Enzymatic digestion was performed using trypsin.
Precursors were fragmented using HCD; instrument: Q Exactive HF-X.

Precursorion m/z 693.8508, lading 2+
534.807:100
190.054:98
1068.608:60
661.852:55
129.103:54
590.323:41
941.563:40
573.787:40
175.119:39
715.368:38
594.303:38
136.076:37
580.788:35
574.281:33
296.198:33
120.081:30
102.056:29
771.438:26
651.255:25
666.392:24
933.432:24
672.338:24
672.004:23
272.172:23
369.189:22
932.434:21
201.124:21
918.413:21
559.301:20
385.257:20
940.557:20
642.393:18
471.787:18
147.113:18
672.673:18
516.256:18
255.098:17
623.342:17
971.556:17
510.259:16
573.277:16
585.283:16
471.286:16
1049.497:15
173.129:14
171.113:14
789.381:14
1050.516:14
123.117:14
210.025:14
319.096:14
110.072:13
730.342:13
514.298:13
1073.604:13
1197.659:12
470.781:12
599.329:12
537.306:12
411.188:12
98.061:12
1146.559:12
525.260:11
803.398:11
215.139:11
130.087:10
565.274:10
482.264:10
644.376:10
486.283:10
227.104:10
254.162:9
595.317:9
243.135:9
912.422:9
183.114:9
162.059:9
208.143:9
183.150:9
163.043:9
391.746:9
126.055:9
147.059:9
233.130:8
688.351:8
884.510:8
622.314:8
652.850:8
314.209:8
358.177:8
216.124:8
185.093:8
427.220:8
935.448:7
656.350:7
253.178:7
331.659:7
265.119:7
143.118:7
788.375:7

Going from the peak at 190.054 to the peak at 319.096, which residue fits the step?
The spacing comes out at 129.042. That corresponds to glutamate (E), residue mass 129.043.

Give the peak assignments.
175.119 is y1 +R; 272.172 is y2 +P; 385.257 is y3 +L; 514.298 is y4 +E; 642.393 is y5 +K; 771.438 is y6 +E; 971.556 is y8 +SI; 486.283 is y8^2; 1068.608 is y9 +P; 534.807 is y9^2; 1197.659 is y10 +E; 599.329 is y10^2; 190.054 is b1 +[Acetyl]-M[Oxidation]; 319.096 is b2 +E; 254.162 is y2-H2O; 590.323 is y10-H2O^2; 255.098 is b2-CH4SO; 162.059 is a1; 661.852 is parent-CH4SO^2; 427.220 is internal EPSI; 102.056 is Imm-E

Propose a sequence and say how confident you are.
  [Acetyl]-M[Oxidation]EPSIEKELPR - 99%

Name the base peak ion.
For m/z 534.807, the assignment is y9^2: the last 9 residues (PSIEKELPR), charge 2+.

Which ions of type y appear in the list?
y1, y2, y3, y4, y5, y6, y8, y9 and y10.